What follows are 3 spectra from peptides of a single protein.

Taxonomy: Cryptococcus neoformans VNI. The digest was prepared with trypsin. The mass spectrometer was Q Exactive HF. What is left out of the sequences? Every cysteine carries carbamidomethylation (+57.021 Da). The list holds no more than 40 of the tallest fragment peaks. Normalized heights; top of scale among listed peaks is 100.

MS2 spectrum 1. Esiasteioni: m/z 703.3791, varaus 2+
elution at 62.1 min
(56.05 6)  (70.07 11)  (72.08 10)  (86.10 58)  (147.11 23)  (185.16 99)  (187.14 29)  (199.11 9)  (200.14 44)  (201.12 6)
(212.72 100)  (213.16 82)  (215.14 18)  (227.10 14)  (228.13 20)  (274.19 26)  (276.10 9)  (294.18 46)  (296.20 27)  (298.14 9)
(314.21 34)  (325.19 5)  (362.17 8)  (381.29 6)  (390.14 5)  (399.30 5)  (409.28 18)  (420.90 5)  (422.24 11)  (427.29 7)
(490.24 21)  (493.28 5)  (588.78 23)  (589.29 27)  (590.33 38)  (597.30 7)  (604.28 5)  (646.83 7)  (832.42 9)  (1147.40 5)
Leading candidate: IVTIM(ox)QNPAQFK
ID confidence: 0.99
Could also be: none found
Labelled peaks: 70.07 is imm(P); 72.08 is imm(V); 86.10 is imm(L/I); 147.11 is y1; 185.16 is a2; 187.14 is internal TI-CO; 201.12 is internal VT; 213.16 is b2; 215.14 is internal TI; 276.10 is internal M(ox)Q; 294.18 is y2; 296.20 is b3-H2O; 314.21 is b3; 362.17 is internal TIM(ox); 390.14 is internal M(ox)QN; 399.30 is a4; 409.28 is b4-H2O; 422.24 is y3; 427.29 is b4; 490.24 is y8 2+; 493.28 is y4; 588.78 is y10-NH3 2+; 589.29 is y10-NH3 2+ iso1; 590.33 is y5; 597.30 is y10 2+; 646.83 is y11 2+; 832.42 is y7

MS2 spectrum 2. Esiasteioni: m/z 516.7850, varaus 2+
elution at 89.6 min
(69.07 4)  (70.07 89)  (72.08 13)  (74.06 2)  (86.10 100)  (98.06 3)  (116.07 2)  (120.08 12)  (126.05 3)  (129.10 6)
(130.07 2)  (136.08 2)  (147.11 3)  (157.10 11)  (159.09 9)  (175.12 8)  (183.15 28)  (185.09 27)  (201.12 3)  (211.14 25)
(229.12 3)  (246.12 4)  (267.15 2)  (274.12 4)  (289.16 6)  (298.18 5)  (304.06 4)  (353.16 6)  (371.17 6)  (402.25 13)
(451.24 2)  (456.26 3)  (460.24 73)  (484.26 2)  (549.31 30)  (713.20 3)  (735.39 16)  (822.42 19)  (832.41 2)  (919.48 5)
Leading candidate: IPSWFLNR
ID confidence: 0.99
Could also be: none found
Labelled peaks: 70.07 is imm(P); 86.10 is imm(L/I); 120.08 is imm(F); 157.10 is internal PS-CO; 159.09 is imm(W); 175.12 is y1; 183.15 is a2; 185.09 is internal PS; 211.14 is b2; 246.12 is internal SW-CO; 274.12 is internal SW; 289.16 is y2; 298.18 is b3; 353.16 is internal PSW-H2O; 371.17 is internal PSW; 402.25 is y3; 451.24 is y7-H2O 2+; 456.26 is a4; 460.24 is y7 2+; 484.26 is b4; 549.31 is y4; 735.39 is y5; 822.42 is y6; 919.48 is y7

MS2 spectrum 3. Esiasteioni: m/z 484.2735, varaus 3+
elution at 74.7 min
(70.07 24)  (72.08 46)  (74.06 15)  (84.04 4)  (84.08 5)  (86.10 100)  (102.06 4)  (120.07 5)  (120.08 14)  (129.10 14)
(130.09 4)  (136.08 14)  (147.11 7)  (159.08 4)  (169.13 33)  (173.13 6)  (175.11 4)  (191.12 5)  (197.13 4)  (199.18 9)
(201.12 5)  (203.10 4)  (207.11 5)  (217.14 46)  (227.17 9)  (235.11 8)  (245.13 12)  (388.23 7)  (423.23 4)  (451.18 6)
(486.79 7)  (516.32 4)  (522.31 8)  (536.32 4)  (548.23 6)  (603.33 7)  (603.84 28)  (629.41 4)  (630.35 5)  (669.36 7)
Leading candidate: IMYALTEIKGVGR
ID confidence: 0.99
Could also be: none found
Labelled peaks: 72.08 is imm(V); 74.06 is imm(T); 84.04 is imm(E-H2O); 84.08 is imm(K-NH3); 86.10 is imm(L/I); 102.06 is imm(E); 136.08 is imm(Y); 207.11 is internal YA-CO; 217.14 is a2; 235.11 is internal YA; 245.13 is b2; 388.23 is y4; 486.79 is y9 2+; 516.32 is y5; 522.31 is y10 2+; 603.84 is y11 2+; 629.41 is y6; 669.36 is y12 2+

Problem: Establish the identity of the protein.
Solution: Small subunit ribosomal protein S18 (CNAG_04883, J9VXH5).

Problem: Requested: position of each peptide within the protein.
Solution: IMYALTEIKGVGR (29-41), IVTIMQNPAQFK (70-81), IPSWFLNR (82-89).

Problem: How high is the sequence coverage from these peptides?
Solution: covered=33; length=155 residues; coverage=21%